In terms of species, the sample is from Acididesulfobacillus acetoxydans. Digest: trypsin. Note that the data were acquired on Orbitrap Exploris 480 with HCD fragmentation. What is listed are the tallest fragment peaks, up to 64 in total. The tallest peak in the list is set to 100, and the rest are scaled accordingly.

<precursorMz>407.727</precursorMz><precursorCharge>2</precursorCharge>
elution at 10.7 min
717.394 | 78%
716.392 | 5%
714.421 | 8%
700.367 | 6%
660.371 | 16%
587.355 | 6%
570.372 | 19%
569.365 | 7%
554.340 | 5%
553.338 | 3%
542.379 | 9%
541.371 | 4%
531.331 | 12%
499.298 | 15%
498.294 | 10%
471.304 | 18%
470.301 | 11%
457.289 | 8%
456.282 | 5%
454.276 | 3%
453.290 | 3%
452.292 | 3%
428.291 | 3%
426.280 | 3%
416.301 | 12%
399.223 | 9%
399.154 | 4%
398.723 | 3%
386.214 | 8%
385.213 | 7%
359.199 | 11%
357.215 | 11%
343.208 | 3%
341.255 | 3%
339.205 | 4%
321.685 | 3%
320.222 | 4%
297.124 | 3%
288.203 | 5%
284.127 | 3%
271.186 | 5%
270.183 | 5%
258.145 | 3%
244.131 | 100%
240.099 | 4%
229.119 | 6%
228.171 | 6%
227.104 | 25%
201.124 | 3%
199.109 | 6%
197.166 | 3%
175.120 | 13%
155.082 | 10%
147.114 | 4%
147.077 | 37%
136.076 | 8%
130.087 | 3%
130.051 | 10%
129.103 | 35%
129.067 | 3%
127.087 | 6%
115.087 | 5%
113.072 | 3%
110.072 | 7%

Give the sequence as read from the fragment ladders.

Precursor at m/z 407.727 and 2+, hence neutral mass 813.439 Da.

The y ions, taken from the C-terminus, build up from water plus a proton (19.018):
y1 175.120: +156.102 = R
y2 288.203: +113.083 = L/I
y3 416.301: +128.098 = K
y4 531.331: +115.030 = D
y5 660.371: +129.040 = E
y6 717.394: +57.023 = G
From the last y ion to the intact peptide (MH+): 97.05 = P

Series: b; read from: N-terminus; start: a proton (1.007):
b2 155.082: +154.075 = a gap consistent with G + P
b3 284.127: +129.045 = E
b4 399.154: +115.027 = D
Last b ion to whole peptide (MH+, less water): 397.28 = a stretch that the mass alone does not identify

The peptide assignment is PGEDKLR, for which the calculated mass is 813.434 Da. Note that the steps do not separate L from I.

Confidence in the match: high, 99%
Annotation: 175.12 is y(1)+ +R | 288.20 is y(2)+ +L | 416.30 is y(3)+ +K | 531.33 is y(4)+ +D | 660.37 is y(5)+ +E | 717.39 is y(6)+ +G | 359.20 is y(6)++ | 155.08 is b(2)+ +PG | 284.13 is b(3)+ +E | 399.15 is b(4)+ +D | 321.69 is y(5)-H2O++ | 700.37 is y(6)-NH3+ | 127.09 is a(2)+ | 398.72 is precursor-H2O++ | 357.22 is int(DKL)